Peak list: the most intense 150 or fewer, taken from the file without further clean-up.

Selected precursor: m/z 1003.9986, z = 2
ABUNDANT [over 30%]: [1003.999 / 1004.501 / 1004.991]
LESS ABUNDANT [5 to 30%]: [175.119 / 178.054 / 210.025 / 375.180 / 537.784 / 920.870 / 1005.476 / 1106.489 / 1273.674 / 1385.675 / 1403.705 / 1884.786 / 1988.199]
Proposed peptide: SMRQTMTGNVSAQAQQLR [tentative, 60%]
Identified fragments:
prec 2+	1004.00
prec 2+ 13C	1004.50
y1	175.12
y13-H2O	1385.68
b10	1106.49
b3	375.18
y13	1403.71

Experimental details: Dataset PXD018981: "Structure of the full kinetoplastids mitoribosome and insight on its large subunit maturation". Species in the dataset: Leishmania tarentolae and Trypanosoma cruzi cruzi. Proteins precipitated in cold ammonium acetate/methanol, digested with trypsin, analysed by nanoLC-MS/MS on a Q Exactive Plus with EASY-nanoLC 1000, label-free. The digesting enzyme was trypsin. Fragmentation | HCD.